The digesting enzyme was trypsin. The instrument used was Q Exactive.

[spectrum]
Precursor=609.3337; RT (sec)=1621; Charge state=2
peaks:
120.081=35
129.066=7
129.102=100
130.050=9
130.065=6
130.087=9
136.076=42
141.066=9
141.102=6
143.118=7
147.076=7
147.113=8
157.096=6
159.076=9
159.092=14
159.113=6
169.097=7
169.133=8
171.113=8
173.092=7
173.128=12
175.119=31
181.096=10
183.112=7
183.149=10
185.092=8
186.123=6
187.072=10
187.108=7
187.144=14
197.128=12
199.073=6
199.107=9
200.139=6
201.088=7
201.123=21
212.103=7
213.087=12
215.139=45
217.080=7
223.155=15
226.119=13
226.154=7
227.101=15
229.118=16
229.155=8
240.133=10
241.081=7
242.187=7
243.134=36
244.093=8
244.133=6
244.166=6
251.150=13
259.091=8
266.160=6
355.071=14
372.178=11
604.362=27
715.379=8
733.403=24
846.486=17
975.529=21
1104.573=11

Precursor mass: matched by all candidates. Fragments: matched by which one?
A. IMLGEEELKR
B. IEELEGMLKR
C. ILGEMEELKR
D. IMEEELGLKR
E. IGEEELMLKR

B, IEELEGMLKR.

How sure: 0.99
Peak identities: 175.119 y1; 215.139 a2; 243.134 b2; 372.178 b3; 604.362 y5; 733.403 y6; 846.486 y7; 975.529 y8; 1104.573 y9